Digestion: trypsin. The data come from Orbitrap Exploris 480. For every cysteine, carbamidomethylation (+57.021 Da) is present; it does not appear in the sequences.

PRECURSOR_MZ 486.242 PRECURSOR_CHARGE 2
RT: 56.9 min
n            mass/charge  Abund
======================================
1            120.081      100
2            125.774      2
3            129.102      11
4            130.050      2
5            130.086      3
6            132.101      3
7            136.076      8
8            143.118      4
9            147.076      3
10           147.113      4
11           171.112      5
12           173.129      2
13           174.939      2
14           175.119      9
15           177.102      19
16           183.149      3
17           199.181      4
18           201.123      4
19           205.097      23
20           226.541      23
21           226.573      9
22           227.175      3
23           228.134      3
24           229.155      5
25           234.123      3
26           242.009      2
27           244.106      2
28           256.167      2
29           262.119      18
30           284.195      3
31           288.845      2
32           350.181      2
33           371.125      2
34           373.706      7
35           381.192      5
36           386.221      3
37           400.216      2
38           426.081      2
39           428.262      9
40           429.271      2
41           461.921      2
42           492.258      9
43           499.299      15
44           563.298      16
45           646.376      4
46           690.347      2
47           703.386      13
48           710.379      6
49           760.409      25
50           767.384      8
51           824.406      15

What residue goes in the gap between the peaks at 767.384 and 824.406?
The step is 57.022; glycine (G) has residue mass 57.021 and matches it.

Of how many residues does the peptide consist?
The peptide has 9 residues.

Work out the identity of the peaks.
{"F immonium": 120.08, "int GL-CO": 143.12, "int GL": 171.11, "y(1)": 175.12, "a(2)": 177.10, "b(2)": 205.10, "a(3)": 234.12, "b(3)-H2O": 244.11, "b(3)": 262.12, "y(4)-CH4SO": 428.26, "y(4)": 492.26, "y(5)-CH4SO": 499.30, "y(5)": 563.30, "y(7)-CH4SO": 703.39, "y(8)-CH4SO": 760.41, "y(7)": 767.38, "y(8)": 824.41}

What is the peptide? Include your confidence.
FGGFAGLM(ox)R
Match confidence: 99%

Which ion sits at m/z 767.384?
m/z 767.384 is y(7): the last 7 residues (GFAGLMR), charge 1+.

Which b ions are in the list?
b2 and b3.